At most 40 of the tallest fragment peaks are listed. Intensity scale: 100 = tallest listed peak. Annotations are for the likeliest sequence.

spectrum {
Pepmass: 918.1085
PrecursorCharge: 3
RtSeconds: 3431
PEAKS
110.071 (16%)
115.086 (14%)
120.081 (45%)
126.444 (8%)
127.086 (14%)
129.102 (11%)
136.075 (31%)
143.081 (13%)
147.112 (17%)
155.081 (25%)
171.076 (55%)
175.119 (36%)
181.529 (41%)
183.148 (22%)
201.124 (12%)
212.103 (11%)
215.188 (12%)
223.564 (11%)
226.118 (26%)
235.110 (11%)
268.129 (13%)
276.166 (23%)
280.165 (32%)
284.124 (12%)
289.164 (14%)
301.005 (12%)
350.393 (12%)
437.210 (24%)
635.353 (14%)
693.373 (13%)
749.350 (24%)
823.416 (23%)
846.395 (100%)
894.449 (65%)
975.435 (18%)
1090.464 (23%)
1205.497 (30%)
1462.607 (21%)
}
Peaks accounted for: 175.119 y1 +R; 276.166 y2 +T; 749.350 y7; 846.395 y8 +P; 975.435 y9 +E; 1090.464 y10 +D; 1205.497 y11 +D; 1462.607 y14 +GSL; 437.210 b4; 635.353 b6 +VV; 823.416 b8 +GM; 894.449 b9 +A; 127.086 internal-PG-CO; 155.081 internal-PG; 201.124 internal-LS; 212.103 internal-PGG; 284.124 internal-EPG; 110.071 imm(H)
Sequence: LGQ(deam)HVVGMAPLSVGSLDDEPGGETETR
P(correct): 0.85
Not ruled out: n/a
Chemical formula: C115H186N32O44S
Mass error: +0.6 ppm
Explained intensity: 54%
Bonds covered: 12 of 26
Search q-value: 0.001
Protein match: Elongation factor Ts, mitochondrial (Tsfm, Q9CZR8)
Location: 255-281
Organism: Mus musculus
Precursor neutral mass: 2751.304 Da
Residues the ladder does not order: L1-H4, G7-M8, P10-V13, G14-L16, G21-E25

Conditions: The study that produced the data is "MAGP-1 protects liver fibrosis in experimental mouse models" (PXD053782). Organism of origin: Mus musculus. Liver decellularized with NaCl then SDS and acetone wash; reduced, alkylated, PNGase F deglycosylated, digested with Lys-C and trypsin, C18 desalted; nanoLC on C18 column, Orbitrap Eclipse with FAIMS, label-free DDA with HCD. Conditions of this sample: material: liver extracellular matrix scaffold; genotype: wild type (Mfap2+/+ littermate); treatment: carbon tetrachloride (CCl4) injection; time: 8 weeks of CCl4; extract: decellularized insoluble matrix, in-solution digest. The protease used was trypsin. MS/MS fragmentation: HCD.